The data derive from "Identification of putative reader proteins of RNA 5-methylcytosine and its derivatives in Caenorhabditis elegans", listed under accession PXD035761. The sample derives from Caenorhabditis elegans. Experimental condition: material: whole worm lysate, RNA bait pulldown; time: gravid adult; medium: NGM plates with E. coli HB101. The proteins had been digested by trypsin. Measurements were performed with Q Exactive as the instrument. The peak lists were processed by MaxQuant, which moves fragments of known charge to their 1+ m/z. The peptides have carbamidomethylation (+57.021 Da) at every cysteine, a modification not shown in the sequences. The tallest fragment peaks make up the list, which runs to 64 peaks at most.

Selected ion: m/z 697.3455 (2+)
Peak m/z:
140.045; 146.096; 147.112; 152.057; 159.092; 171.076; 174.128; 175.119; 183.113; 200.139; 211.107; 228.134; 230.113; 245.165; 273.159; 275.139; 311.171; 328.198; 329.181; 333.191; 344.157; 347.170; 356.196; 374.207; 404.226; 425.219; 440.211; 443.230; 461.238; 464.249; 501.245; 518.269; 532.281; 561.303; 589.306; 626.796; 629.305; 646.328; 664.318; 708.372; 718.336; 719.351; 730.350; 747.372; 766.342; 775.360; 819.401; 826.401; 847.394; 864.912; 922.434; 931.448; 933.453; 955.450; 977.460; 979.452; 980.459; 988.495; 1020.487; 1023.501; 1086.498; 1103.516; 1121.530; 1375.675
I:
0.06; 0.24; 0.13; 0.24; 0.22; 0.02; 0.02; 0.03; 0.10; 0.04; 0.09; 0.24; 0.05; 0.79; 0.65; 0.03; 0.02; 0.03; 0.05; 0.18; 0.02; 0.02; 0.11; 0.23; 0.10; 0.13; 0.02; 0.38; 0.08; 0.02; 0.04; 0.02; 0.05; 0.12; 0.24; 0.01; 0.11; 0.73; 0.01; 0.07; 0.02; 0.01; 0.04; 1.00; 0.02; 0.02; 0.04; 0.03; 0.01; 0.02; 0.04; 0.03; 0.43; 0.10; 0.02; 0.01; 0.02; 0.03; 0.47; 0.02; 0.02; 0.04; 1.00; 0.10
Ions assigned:
- 147.11: y1
- 245.17: a3
- 273.16: b3
- 356.20: b4-H2O
- 374.21: b4
- 718.34: b7
- 1020.49: y9
- 1103.52: y10-H2O
- 1121.53: y10
Proposed peptide: KGSTEQSTTEPTK
Confidence: 55%
Precursor neutral mass: 1392.676 Da